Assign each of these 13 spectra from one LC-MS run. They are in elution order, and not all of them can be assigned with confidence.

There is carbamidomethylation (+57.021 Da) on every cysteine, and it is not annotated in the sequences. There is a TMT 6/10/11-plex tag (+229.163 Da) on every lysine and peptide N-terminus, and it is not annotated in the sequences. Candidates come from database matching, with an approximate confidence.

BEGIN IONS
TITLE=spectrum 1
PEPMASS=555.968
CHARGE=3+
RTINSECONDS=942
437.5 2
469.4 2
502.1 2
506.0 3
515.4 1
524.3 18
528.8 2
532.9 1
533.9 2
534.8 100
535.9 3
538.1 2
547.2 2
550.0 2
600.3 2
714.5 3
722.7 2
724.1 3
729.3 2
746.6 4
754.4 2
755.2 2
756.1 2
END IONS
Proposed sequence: IQEEM[Oxidation]EKER
Confidence: 90%
Alternative assignments: nothing close
Mods: oxidation on M5
Bond coverage: 1 of 8
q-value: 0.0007
Ions assigned:
precursor-H2O 3+: 550.0
b_8 2+: 746.6

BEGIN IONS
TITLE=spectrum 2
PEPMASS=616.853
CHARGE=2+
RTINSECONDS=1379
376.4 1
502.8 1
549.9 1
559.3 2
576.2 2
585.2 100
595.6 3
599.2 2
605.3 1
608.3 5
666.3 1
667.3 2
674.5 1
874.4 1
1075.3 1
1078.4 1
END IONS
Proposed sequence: LQQAQLM[Oxidation]R
Confidence: 60%
Alternative assignments: nothing close
Ions assigned: none made

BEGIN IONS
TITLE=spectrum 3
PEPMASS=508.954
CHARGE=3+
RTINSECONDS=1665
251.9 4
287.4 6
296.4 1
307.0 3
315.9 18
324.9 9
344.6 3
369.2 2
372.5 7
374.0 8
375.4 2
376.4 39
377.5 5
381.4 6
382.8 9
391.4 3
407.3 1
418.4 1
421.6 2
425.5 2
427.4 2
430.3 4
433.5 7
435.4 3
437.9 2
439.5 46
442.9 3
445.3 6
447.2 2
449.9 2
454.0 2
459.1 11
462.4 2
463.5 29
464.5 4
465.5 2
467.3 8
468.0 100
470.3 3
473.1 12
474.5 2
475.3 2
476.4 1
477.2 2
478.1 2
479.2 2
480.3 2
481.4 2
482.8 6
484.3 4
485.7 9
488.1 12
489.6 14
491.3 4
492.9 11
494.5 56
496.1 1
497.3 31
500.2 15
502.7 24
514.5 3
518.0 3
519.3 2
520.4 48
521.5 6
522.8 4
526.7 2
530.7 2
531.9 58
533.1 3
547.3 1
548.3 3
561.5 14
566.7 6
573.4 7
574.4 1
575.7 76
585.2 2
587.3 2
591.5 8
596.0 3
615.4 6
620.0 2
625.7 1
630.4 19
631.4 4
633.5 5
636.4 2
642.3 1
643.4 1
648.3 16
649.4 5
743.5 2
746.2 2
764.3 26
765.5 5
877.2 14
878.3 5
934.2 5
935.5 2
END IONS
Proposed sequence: NTSTMIGAGSK
Confidence: 99%
Alternative assignments: nothing close
Mods: only the fixed ones
Bond coverage: 7 of 10
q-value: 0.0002
Ions assigned:
y_5 2+: 324.9
y_1: 376.4
y_1 isotope: 377.5
y_6 2+: 381.4
b_5 2+: 382.8
b_6 2+: 439.5
y_2: 463.5
y_2 isotope: 464.5
b_7 2+: 468.0
b_8-H2O 2+: 494.5
y_8 2+: 497.3
y_3: 520.4
y_3 isotope: 521.5
b_9 2+: 531.9
b_10 2+: 575.7
y_5: 648.3
y_5 isotope: 649.4
b_5: 764.3
b_5 isotope: 765.5
b_6: 877.2
b_6 isotope: 878.3

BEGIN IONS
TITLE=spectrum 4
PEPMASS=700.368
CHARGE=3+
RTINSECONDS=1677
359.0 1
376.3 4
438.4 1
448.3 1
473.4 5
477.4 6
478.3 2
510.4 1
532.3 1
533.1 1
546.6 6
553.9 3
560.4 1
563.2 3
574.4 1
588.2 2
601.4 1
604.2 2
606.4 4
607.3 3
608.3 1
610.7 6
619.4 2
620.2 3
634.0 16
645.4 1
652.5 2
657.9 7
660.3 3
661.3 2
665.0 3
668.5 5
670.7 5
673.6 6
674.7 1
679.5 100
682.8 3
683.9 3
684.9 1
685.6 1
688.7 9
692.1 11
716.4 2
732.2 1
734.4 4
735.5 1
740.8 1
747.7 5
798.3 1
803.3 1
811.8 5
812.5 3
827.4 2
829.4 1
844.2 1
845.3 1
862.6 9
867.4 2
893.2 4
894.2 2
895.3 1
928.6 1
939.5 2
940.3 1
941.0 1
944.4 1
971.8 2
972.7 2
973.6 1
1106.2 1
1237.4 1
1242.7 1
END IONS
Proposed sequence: STDSSSVSGSLQQETK
Confidence: 99%
Alternative assignments: nothing close
Mods: only the fixed ones
Bond coverage: 6 of 15
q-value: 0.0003
Ions assigned:
y_1: 376.3
y_2: 477.4
y_2 isotope: 478.3
b_10-H2O 2+: 553.9
y_9 2+: 604.2
y_3: 606.4
b_4: 620.2
a_5: 679.5
y_11-NH3 2+: 688.7
y_4-H2O: 716.4
y_4: 734.4
y_4 isotope: 735.5
b_14 2+: 811.8
y_5 or b_15 2+: 862.6

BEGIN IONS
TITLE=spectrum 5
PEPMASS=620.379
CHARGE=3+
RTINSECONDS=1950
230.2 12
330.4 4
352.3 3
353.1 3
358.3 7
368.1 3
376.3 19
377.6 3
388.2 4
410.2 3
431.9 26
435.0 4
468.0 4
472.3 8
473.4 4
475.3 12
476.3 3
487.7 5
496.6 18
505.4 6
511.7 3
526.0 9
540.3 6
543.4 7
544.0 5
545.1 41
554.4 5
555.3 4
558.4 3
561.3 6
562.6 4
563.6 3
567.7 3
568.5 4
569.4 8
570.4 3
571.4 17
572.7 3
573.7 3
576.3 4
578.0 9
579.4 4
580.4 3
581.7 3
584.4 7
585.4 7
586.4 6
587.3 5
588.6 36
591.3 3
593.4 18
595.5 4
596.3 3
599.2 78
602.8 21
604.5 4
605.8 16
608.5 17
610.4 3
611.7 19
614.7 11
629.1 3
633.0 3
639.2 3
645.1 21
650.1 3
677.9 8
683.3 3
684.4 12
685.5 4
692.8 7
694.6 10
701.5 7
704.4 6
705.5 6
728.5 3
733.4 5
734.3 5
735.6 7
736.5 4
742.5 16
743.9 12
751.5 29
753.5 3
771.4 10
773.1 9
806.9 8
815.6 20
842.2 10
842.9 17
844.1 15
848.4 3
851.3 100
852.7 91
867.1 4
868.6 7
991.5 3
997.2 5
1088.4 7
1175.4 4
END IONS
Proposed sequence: QNVLSPEKEK
Confidence: 99%
Alternative assignments: nothing close
Mods: only the fixed ones
Bond coverage: 9 of 9
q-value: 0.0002
Ions assigned:
a_1: 330.4
y_1: 376.3
y_3 2+: 431.9
b_2: 472.3
y_4 2+: 496.6
y_2: 505.4
a_3: 543.4
y_5 2+: 545.1
b_3: 571.4
y_6 2+: 588.6
precursor-H2O 3+: 614.7
y_7 2+: 645.1
b_8 2+: 677.9
b_4: 684.4
b_4 isotope: 685.5
y_8 2+: 694.6
b_9 2+ or y_9-H2O 2+: 742.5
y_9 2+: 751.5
b_5: 771.4
b_6: 868.6

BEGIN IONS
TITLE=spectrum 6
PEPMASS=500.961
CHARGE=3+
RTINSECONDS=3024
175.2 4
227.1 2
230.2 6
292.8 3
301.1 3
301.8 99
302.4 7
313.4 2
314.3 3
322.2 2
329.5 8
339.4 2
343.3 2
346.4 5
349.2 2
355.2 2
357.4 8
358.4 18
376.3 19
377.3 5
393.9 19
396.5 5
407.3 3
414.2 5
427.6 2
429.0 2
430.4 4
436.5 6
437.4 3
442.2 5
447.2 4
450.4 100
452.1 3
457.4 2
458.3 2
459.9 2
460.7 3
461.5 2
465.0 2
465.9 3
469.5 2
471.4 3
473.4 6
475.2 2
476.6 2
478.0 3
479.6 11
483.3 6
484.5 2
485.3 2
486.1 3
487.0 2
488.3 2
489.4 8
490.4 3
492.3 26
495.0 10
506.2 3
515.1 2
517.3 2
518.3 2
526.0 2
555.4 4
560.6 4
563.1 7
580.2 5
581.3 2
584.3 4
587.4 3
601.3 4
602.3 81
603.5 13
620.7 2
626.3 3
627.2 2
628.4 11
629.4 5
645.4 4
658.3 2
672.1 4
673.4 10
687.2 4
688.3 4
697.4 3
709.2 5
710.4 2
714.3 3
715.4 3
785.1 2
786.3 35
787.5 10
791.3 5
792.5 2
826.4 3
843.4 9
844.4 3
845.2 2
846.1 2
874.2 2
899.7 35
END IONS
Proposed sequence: EVEAQLPEK
Confidence: 99%
Alternative assignments: nothing close
Mods: only the fixed ones
Bond coverage: 6 of 8
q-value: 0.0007
Ions assigned:
y_3 2+: 301.8
b_4 2+: 329.5
y_4 2+: 358.4
y_1: 376.3
y_1 isotope: 377.3
b_5 2+: 393.9
b_6 2+: 450.4
b_2: 458.3
precursor-H2O 3+: 495.0
b_3: 587.4
y_3: 602.3
b_4: 658.3
y_4: 715.4
b_5: 786.3
b_5 isotope: 787.5
y_5: 843.4
y_5 isotope: 844.4
b_6: 899.7

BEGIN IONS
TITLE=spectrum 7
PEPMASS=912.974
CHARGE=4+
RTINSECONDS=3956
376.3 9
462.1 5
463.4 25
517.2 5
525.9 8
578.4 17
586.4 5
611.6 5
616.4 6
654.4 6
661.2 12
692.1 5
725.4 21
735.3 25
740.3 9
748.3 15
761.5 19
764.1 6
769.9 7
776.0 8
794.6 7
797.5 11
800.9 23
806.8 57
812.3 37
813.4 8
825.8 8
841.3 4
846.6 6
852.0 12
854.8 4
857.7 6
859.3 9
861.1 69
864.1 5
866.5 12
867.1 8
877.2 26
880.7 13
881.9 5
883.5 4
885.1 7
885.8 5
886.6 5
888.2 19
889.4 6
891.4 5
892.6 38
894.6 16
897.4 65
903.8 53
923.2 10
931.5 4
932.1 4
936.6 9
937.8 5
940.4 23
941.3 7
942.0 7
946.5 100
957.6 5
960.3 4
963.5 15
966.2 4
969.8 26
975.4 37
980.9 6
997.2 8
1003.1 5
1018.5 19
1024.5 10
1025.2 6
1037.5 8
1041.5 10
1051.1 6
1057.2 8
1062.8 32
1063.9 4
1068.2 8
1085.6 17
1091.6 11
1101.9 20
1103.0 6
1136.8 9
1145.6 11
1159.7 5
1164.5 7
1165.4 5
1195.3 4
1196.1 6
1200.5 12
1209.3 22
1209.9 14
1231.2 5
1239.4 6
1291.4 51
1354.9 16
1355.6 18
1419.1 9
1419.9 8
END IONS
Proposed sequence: TGEEDKKINEELESQYQQSM[Oxidation]DSK
Confidence: 99%
Alternative assignments: nothing close
Mods: oxidation on M20
Bond coverage: 14 of 22
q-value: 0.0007
Ions assigned:
y_1: 376.3
y_2: 463.4
b_3: 517.2
y_3: 578.4
y_4: 725.4
b_13 3+: 735.3
b_5: 761.5
b_15 3+: 806.8
y_5: 812.3
y_5 isotope: 813.4
b_9 2+: 852.0
b_16 3+: 861.1
b_17 3+: 903.8
y_6: 940.4
y_6 isotope: 941.3
b_18 3+: 946.5
b_12 2+: 1037.5
b_14-H2O 2+: 1136.8
b_14 2+: 1145.6
b_15 2+: 1209.9
b_16 2+: 1291.4
b_17 2+: 1355.6

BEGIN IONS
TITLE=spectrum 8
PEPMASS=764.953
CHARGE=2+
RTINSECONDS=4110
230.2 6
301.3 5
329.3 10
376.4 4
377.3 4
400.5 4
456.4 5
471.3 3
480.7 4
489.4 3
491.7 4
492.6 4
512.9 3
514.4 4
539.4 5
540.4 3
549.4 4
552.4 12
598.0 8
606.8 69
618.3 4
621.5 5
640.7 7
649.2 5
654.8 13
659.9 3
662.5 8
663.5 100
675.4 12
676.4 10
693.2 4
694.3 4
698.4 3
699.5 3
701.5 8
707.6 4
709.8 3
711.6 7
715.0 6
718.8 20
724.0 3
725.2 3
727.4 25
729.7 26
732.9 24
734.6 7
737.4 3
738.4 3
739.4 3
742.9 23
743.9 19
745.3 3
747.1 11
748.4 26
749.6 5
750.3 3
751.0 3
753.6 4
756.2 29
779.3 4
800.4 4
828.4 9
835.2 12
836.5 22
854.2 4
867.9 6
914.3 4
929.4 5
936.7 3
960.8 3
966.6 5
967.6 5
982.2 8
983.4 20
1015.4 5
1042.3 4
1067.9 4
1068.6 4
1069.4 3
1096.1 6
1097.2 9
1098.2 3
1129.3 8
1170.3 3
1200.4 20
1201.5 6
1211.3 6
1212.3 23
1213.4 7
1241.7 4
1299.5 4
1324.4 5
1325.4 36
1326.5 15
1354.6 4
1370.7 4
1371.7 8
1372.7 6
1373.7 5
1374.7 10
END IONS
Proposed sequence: VANTNVTLQALR
Confidence: 90%
Alternative assignments: nothing close
Mods: only the fixed ones
Bond coverage: 5 of 11
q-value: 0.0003
Ions assigned:
a_1: 301.3
b_1: 329.3
b_3: 514.4
b_5-H2O: 711.6
b_5: 729.7
precursor-H2O 2+: 756.2
b_6: 828.4
b_10: 1241.7

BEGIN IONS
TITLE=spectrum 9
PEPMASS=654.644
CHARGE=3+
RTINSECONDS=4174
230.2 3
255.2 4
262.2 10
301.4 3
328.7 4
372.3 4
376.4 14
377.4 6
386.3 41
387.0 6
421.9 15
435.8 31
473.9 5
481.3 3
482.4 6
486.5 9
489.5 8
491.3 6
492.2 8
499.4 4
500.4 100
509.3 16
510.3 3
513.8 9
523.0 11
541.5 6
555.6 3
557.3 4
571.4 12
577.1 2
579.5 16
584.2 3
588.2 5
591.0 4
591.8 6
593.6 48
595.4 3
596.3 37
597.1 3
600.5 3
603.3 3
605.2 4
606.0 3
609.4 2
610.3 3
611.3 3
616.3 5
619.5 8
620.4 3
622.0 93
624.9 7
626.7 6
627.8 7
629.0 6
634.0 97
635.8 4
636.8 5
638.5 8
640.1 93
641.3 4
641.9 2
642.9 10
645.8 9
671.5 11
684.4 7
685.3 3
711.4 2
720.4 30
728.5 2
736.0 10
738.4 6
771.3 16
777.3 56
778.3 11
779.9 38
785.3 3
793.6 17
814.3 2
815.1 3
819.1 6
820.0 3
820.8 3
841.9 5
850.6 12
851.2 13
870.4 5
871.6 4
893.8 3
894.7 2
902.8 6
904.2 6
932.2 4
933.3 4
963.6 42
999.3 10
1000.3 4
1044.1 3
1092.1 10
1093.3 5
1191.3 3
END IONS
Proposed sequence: AAHFDVEWGVEDDSR
Confidence: 99%
Alternative assignments: nothing close
Mods: only the fixed ones
Bond coverage: 12 of 14
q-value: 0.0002
Ions assigned:
y_2: 262.2
b_1: 301.4
b_2: 372.3
b_5 2+: 386.3
b_6 2+: 435.8
a_3: 481.3
y_8 2+: 482.4
y_4: 492.2
b_7 2+: 500.4
b_3: 509.3
b_3 isotope: 510.3
b_8 2+: 593.6
y_10 2+: 596.3
y_5-H2O: 603.3
b_9 2+: 622.0
b_10 2+: 671.5
y_6: 720.4
b_11 2+: 736.0
b_5: 771.3
y_7: 777.3
y_7 isotope: 778.3
b_12 2+: 793.6
b_13 2+: 851.2
b_6: 870.4
y_8: 963.6
b_7: 999.3
b_7 isotope: 1000.3

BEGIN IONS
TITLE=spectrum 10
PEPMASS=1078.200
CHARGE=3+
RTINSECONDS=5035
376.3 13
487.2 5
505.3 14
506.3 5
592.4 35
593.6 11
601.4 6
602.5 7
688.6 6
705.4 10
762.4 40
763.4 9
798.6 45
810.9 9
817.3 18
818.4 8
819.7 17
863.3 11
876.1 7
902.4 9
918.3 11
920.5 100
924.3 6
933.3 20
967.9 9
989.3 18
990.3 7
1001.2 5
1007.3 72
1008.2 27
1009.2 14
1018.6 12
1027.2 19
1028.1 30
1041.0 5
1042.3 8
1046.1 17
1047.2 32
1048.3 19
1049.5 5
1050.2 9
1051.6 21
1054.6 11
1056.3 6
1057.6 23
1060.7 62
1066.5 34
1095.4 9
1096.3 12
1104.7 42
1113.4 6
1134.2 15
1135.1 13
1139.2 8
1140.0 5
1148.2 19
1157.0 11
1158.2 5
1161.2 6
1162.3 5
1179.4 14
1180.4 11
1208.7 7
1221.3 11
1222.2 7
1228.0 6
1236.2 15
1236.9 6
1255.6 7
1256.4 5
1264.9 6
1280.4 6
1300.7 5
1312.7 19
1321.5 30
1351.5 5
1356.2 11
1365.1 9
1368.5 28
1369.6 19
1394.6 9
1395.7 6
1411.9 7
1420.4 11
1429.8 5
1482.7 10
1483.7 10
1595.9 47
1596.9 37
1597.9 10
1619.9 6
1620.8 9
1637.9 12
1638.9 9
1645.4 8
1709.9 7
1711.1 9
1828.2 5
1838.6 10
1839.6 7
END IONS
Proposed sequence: ASVNSETESSFNINENTTASGTGLSEK
Confidence: 99%
Alternative assignments: nothing close
Mods: only the fixed ones
Bond coverage: 21 of 26
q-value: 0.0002
Ions assigned:
y_1: 376.3
y_2: 505.3
y_2 isotope: 506.3
y_3: 592.4
b_4: 601.4
y_4: 705.4
y_5: 762.4
y_5 isotope: 763.4
b_13 2+: 798.6
b_6: 817.3
b_6 isotope: 818.4
y_14 2+: 819.7
y_6: 863.3
y_15 2+: 876.1
y_7-H2O: 902.4
b_7: 918.3
y_7: 920.5
y_16 2+: 933.3
b_16-H2O 2+: 967.9
y_8: 1007.3
y_8 isotope: 1008.2
b_17-H2O 2+: 1018.6
y_18-H2O 2+: 1041.0
b_8: 1047.2
b_8 isotope: 1048.3
y_18 2+: 1050.2
b_19-H2O 2+: 1104.7
b_19 2+: 1113.4
b_20-H2O 2+: 1148.2
b_20 2+: 1157.0
y_10: 1179.4
y_10 isotope: 1180.4
y_21 2+: 1208.7
b_10: 1221.3
b_10 isotope: 1222.2
b_22 2+: 1236.2
b_23-H2O 2+: 1255.6
y_11: 1280.4
b_24 2+: 1321.5
b_11-NH3: 1351.5
b_11: 1368.5
b_11 isotope: 1369.6
y_12: 1394.6
y_12 isotope: 1395.7
b_12: 1482.7
b_12 isotope: 1483.7
b_13: 1595.9
b_13 isotope: 1596.9
y_14: 1637.9
y_14 isotope: 1638.9
b_14: 1709.9
b_14 isotope: 1711.1
b_15: 1838.6
b_15 isotope: 1839.6

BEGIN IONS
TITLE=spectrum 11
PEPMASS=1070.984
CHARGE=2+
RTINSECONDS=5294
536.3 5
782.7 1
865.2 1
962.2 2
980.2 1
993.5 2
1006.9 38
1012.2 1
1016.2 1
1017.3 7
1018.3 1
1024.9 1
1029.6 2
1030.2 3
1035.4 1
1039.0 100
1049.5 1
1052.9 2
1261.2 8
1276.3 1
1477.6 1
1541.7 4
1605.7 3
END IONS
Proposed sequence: M[Oxidation]ACGAEFSM[Oxidation]IMDCK
Confidence: 80%
Alternative assignments: M[Oxidation]ACGAEFSMIM[Oxidation]DCK (10%)
The peaks do not settle the modification site.
Ions assigned (first sequence):
y_2: 536.3
b_12: 1605.7

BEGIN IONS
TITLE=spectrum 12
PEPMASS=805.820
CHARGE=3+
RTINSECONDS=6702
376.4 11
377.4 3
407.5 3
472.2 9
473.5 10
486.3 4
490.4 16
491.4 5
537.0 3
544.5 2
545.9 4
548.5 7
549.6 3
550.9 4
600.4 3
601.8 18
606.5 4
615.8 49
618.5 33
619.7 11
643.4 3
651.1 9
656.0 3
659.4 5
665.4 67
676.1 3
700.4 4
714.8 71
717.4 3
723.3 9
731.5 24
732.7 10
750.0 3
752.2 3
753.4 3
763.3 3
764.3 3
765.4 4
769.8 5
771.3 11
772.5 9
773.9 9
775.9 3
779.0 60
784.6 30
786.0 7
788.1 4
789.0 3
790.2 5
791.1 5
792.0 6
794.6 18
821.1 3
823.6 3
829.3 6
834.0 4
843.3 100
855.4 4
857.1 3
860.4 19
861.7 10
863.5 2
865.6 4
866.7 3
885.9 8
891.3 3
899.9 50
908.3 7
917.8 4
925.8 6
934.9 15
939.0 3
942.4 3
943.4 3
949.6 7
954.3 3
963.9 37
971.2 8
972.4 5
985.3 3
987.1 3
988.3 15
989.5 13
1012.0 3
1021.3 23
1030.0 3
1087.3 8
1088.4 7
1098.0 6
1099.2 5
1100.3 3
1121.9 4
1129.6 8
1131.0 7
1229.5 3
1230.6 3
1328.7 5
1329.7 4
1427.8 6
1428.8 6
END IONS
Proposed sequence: KIIEGTEVVQEIQNK
Confidence: 99%
Alternative assignments: nothing close
Mods: only the fixed ones
Bond coverage: 9 of 14
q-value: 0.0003
Ions assigned:
y_1: 376.4
y_1 isotope: 377.4
b_4 2+: 472.2
y_2-NH3: 473.5
y_2: 490.4
y_2 isotope: 491.4
y_7 2+: 544.5
b_7 2+: 615.8
y_3: 618.5
b_9 2+: 714.8
y_4: 731.5
y_4 isotope: 732.7
b_11 2+: 843.3
y_5: 860.4
b_12 2+: 899.9
b_13 2+: 963.9
b_9: 1427.8
b_9 isotope: 1428.8

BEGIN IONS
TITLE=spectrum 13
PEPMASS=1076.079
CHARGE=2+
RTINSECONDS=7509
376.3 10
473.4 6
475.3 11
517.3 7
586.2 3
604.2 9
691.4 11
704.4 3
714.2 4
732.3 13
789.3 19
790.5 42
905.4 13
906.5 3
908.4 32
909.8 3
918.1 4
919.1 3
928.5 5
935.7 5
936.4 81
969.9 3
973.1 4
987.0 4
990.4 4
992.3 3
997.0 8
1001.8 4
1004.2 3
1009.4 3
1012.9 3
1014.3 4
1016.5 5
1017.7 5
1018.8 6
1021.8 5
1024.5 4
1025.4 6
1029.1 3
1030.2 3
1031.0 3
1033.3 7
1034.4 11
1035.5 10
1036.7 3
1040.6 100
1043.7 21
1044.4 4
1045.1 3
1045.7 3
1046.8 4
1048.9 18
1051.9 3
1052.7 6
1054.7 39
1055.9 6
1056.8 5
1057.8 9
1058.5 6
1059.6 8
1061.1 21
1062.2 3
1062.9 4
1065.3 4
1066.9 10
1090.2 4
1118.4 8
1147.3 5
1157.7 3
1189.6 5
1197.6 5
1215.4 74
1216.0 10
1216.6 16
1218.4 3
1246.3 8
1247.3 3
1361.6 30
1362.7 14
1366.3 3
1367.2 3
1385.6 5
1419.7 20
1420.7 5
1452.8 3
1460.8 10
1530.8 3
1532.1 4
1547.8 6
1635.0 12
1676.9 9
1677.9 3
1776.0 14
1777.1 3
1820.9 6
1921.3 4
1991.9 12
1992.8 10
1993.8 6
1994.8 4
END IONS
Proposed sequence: TWSQGFPGGVDVSEVK
Confidence: 99%
Alternative assignments: nothing close
Mods: only the fixed ones
Bond coverage: 10 of 15
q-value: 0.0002
Ions assigned:
y_1: 376.3
y_2: 475.3
b_2: 517.3
b_3 or y_3: 604.2
y_4: 691.4
a_4: 704.4
b_4-H2O: 714.2
b_4: 732.3
b_5: 789.3
y_5: 790.5
y_6: 905.4
y_6 isotope: 906.5
a_6: 908.4
b_6: 936.4
b_7-NH3: 1016.5
y_8-H2O: 1043.7
precursor-H2O 2+: 1066.9
y_10-H2O: 1197.6
y_10: 1215.4
b_11: 1361.6
y_12: 1419.7
y_12 isotope: 1420.7
b_12: 1460.8
y_14: 1635.0
b_14: 1676.9
b_14 isotope: 1677.9
b_15: 1776.0
b_15 isotope: 1777.1
y_15: 1820.9

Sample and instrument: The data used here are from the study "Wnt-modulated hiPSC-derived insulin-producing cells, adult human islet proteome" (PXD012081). Species sampled: Homo sapiens. Proteolysis was carried out with trypsin. Instrument: Orbitrap Fusion; fragmentation: CID. Fragment masses are of low resolution, good to about 0.5 m/z.